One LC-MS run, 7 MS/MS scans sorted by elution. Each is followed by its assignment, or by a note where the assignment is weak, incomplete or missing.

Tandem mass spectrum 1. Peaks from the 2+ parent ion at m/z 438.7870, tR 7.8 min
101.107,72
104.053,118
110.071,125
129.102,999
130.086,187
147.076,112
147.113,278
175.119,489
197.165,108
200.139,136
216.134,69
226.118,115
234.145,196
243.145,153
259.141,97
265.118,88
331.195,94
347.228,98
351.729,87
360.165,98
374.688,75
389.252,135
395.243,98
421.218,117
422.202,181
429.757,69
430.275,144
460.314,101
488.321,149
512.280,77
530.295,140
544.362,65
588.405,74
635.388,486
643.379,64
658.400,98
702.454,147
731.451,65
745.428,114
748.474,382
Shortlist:
#1 KLFVNKK: 0.99
Mods: none | Mass error: +0.2 ppm | Bonds covered: 5 of 6
Annotated peaks:
101.107,72 = a1+
104.053,118 = ?
110.071,125 = ?
129.102,999 = y1-H2O+
130.086,187 = y1-NH3+
147.076,112 = ?
147.113,278 = y1+
175.119,489 = ?
197.165,108 = ?
200.139,136 = ?
216.134,69 = ?
226.118,115 = ?
234.145,196 = ?
243.145,153 = ?
259.141,97 = ?
265.118,88 = ?
331.195,94 = ?
347.228,98 = ?
351.729,87 = ?
360.165,98 = ?
374.688,75 = ?
389.252,135 = b3+
395.243,98 = ?
421.218,117 = ?
422.202,181 = ?
429.757,69 = ?
430.275,144 = precursor-NH3++
460.314,101 = ?
488.321,149 = b4+
512.280,77 = ?
530.295,140 = ?
544.362,65 = ?
588.405,74 = ?
635.388,486 = y5+
643.379,64 = ?
658.400,98 = ?
702.454,147 = ?
731.451,65 = y6-NH3+
745.428,114 = ?
748.474,382 = y6+

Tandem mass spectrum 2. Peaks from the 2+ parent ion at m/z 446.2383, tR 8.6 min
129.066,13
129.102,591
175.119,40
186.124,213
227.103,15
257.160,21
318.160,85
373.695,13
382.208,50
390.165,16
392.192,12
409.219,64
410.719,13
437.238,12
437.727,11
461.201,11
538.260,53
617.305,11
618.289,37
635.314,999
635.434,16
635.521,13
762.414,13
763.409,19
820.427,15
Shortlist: no reliable match

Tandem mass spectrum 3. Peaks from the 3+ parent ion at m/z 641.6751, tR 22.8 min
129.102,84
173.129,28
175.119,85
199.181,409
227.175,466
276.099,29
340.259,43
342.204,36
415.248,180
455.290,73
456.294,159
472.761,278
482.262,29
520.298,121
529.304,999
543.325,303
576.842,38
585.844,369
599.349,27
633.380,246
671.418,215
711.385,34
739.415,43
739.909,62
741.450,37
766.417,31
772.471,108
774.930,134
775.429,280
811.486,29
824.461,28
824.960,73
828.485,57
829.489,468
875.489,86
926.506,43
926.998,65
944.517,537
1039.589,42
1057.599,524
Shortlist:
#1 ACTVAQLIEYRRDKEK: 0.90
Mods: none | Mass error: -0.5 ppm | Bonds covered: 4 of 15
Annotated peaks:
129.102,84 = y1-H2O+
173.129,28 = ?
175.119,85 = ?
199.181,409 = ?
227.175,466 = ?
276.099,29 = b3+
340.259,43 = ?
342.204,36 = ?
415.248,180 = ?
455.290,73 = ?
456.294,159 = ?
472.761,278 = ?
482.262,29 = ?
520.298,121 = ?
529.304,999 = ?
543.325,303 = ?
576.842,38 = ?
585.844,369 = ?
599.349,27 = ?
633.380,246 = ?
671.418,215 = ?
711.385,34 = ?
739.415,43 = y11++
739.909,62 = ?
741.450,37 = ?
766.417,31 = y12-NH3++
772.471,108 = ?
774.930,134 = y12++
775.429,280 = ?
811.486,29 = ?
824.461,28 = y13++
824.960,73 = ?
828.485,57 = ?
829.489,468 = ?
875.489,86 = ?
926.506,43 = y15++
926.998,65 = ?
944.517,537 = ?
1039.589,42 = ?
1057.599,524 = ?
Probably co-isolated: LLLDGTKSPIAR/2 at m/z 642.39, with y1+ (175.12), b2+ (227.18), b3+ (340.26), b4+ (455.29), y4+ (456.29), y5+ (543.33), y6+ (671.42), b7+ (741.45), y7+ (772.47), b8+ (828.49), y8+ (829.49), y9+ (944.52), y10+ (1057.60)

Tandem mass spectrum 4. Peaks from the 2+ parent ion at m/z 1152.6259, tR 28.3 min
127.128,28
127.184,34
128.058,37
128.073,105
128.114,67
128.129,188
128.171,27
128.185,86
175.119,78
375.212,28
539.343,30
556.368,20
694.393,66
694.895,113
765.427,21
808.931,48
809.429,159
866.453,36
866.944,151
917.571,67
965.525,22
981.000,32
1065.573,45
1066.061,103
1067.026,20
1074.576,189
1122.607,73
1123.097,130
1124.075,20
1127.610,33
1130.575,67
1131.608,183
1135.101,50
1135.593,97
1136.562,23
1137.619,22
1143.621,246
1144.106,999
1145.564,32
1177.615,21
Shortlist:
#1 FARPHRPSVEELAQGVLAGNR: 0.60
Annotated peaks:
127.128,28 = ?
127.184,34 = ?
128.058,37 = ?
128.073,105 = ?
128.114,67 = ?
128.129,188 = ?
128.171,27 = ?
128.185,86 = ?
175.119,78 = y1+
375.212,28 = b3+
539.343,30 = ?
556.368,20 = ?
694.393,66 = ?
694.895,113 = ?
765.427,21 = b6+
808.931,48 = ?
809.429,159 = ?
866.453,36 = ?
866.944,151 = ?
917.571,67 = ?
965.525,22 = y18++
981.000,32 = ?
1065.573,45 = b20++
1066.061,103 = ?
1067.026,20 = ?
1074.576,189 = ?
1122.607,73 = ?
1123.097,130 = ?
1124.075,20 = ?
1127.610,33 = y11+
1130.575,67 = ?
1131.608,183 = ?
1135.101,50 = ?
1135.593,97 = ?
1136.562,23 = ?
1137.619,22 = ?
1143.621,246 = precursor-H2O++
1144.106,999 = precursor-NH3++
1145.564,32 = ?
1177.615,21 = b10+

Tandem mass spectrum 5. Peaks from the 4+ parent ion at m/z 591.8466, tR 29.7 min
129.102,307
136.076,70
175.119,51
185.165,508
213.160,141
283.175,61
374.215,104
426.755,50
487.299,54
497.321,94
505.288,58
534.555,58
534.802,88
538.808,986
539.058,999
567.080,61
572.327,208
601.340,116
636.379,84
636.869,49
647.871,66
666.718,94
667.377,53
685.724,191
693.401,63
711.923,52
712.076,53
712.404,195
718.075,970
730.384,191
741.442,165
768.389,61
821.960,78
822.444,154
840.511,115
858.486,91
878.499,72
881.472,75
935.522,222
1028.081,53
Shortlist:
#1 VLPGKNLEELKTALKENLAQR: 0.99
Mods: none | Mass error: +1.5 ppm | Bonds covered: 15 of 20
Annotated peaks:
129.102,307 = ?
136.076,70 = ?
175.119,51 = y1+
185.165,508 = a2+
213.160,141 = b2+
283.175,61 = int PGK
374.215,104 = y3+
426.755,50 = ?
487.299,54 = y4+
497.321,94 = ?
505.288,58 = ?
534.555,58 = ?
534.802,88 = ?
538.808,986 = b10-NH3++
539.058,999 = ?
567.080,61 = y20++++
572.327,208 = y10++
601.340,116 = y5+
636.379,84 = y11++
636.869,49 = ?
647.871,66 = ?
666.718,94 = y17+++
667.377,53 = ?
685.724,191 = y18+++
693.401,63 = ?
711.923,52 = ?
712.076,53 = ?
712.404,195 = ?
718.075,970 = y19+++
730.384,191 = y6+
741.442,165 = ?
768.389,61 = ?
821.960,78 = y14++
822.444,154 = ?
840.511,115 = ?
858.486,91 = y7+
878.499,72 = y15++
881.472,75 = ?
935.522,222 = y16++
1028.081,53 = y18++

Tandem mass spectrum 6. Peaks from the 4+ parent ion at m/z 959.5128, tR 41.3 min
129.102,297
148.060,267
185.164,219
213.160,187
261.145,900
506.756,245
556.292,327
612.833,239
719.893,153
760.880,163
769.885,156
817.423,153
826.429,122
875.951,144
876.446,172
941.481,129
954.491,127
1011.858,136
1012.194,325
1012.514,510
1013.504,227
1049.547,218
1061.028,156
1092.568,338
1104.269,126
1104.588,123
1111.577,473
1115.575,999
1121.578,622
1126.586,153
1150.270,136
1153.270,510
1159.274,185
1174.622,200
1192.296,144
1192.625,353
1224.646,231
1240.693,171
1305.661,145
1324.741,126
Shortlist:
#1 GVNGLKEQDAVIITGTIDPHSTPEHPVLNIESIVIE: 0.90
Mods: none | Mass error: +4.4 ppm | Bonds covered: 12 of 35
Annotated peaks:
129.102,297 = a2+
148.060,267 = y1+
185.164,219 = int VI-CO
213.160,187 = int VI
261.145,900 = y2+
506.756,245 = b10++
556.292,327 = b11++
612.833,239 = b12++
719.893,153 = b14++
760.880,163 = ?
769.885,156 = ?
817.423,153 = ?
826.429,122 = ?
875.951,144 = ?
876.446,172 = ?
941.481,129 = ?
954.491,127 = ?
1011.858,136 = b29+++
1012.194,325 = b29+++ isotope
1012.514,510 = b10+
1013.504,227 = ?
1049.547,218 = b30+++
1061.028,156 = ?
1092.568,338 = b31+++
1104.269,126 = ?
1104.588,123 = ?
1111.577,473 = b11+
1115.575,999 = b22-NH3++
1121.578,622 = b32+++
1126.586,153 = ?
1150.270,136 = ?
1153.270,510 = ?
1159.274,185 = b33+++
1174.622,200 = ?
1192.296,144 = b34+++
1192.625,353 = b34+++ isotope
1224.646,231 = ?
1240.693,171 = ?
1305.661,145 = b25++
1324.741,126 = ?

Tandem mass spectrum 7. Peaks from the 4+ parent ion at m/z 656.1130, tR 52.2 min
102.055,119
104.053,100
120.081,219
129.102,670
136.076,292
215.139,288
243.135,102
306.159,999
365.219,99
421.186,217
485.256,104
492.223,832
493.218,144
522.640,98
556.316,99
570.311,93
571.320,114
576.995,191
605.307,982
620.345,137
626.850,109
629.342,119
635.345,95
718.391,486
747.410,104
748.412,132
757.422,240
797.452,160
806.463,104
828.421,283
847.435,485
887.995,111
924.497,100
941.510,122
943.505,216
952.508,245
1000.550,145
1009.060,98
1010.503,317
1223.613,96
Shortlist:
#1 ELKEKFPDAVLKNVYEILADMR: 0.90
Mods: none | Mass error: +11.2 ppm | Bonds covered: 9 of 21
Annotated peaks:
102.055,119 = a1+
104.053,100 = Imm-M
120.081,219 = Imm-F
129.102,670 = ?
136.076,292 = Imm-Y
215.139,288 = a2+
243.135,102 = b2+
306.159,999 = y2+
365.219,99 = ?
421.186,217 = y3+
485.256,104 = b8-H2O++
492.223,832 = y4+
493.218,144 = ?
522.640,98 = ?
556.316,99 = ?
570.311,93 = b10-H2O++
571.320,114 = ?
576.995,191 = ?
605.307,982 = y5+
620.345,137 = ?
626.850,109 = b11-H2O++
629.342,119 = ?
635.345,95 = b16+++
718.391,486 = y6+
747.410,104 = ?
748.412,132 = b13-NH3++
757.422,240 = b6-H2O+
797.452,160 = b14-H2O++
806.463,104 = b14++
828.421,283 = ?
847.435,485 = y7+
887.995,111 = b15++
924.497,100 = ?
941.510,122 = ?
943.505,216 = b16-H2O++
952.508,245 = b16++
1000.550,145 = b17-NH3++
1009.060,98 = b17++
1010.503,317 = y8+
1223.613,96 = y10+

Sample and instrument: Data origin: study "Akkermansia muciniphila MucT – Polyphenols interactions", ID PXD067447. Material from Akkermansia muciniphila ATCC BAA-835 was analysed. Conditions of this sample: strain: MucT (ATCC BAA-835); material: cells; medium: basal medium; treatment: vehicle control; time: 21 h. Peptides were produced with trypsin as the protease. Instrument: Orbitrap Exploris 480, HCD.